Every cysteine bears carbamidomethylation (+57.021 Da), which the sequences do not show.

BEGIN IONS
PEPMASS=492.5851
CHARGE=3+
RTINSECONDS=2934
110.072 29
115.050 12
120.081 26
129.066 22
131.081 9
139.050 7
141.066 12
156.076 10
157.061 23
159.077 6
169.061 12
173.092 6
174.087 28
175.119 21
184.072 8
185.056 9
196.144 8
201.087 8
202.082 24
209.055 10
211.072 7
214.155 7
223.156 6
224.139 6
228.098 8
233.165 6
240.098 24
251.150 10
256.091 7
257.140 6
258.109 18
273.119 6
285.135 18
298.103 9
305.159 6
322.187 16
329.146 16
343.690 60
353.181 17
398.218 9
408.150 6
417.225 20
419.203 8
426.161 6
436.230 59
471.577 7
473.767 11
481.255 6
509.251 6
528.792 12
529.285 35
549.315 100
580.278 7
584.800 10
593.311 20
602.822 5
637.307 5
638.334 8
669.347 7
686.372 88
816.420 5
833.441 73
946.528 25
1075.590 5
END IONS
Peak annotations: 175.119 (y1 +R), 322.187 (y2 +F), 436.230 (y3 +N), 549.315 (y4 +L), 686.372 (y5 +H), 343.690 (y5(2+)), 833.441 (y6 +F), 417.225 (y6(2+)), 946.528 (y7 +L), 473.767 (y7(2+)), 202.082 (b2 +NS), 273.119 (b3 +A), 305.159 (y2-NH3), 419.203 (y3-NH3), 669.347 (y5-NH3), 816.420 (y6-NH3), 529.285 (y8-NH3(2+)), 593.311 (y9-H2O(2+)), 184.072 (b2-H2O), 185.056 (b2-NH3), 256.091 (b3-NH3), 174.087 (a2), 131.081 (internal-SA-CO), 141.066 (internal-SA-H2O), 159.077 (internal-SA), 173.092 (internal-AE-CO), 201.087 (internal-AE), 223.156 (internal-HL-CO), 240.098 (internal-EQ-H2O), 251.150 (internal-HL), 257.140 (internal-FH-CO), 258.109 (internal-EQ), 285.135 (internal-FH), 329.146 (internal-AEQ), 398.218 (internal-LFH), 110.072 (H immonium), 120.081 (F immonium)
Peptide call: NSAEQLFHLNFR
Chance of being right: 99%
Other candidates: none found
Monoisotopic mass: 1474.7317 Da; Precursor mass error: +1.2 ppm; Cleavages seen: 9 of 11; From protein: Phagosome assembly factor 1 (PHAF1, Q9BSU1); Taxon: Homo sapiens; Measured neutral mass: 1474.733 Da; Order not fixed by the main ion series: N1-S2, E4-Q5

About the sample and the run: Sample organism: Homo sapiens. The fragmentation method was HCD.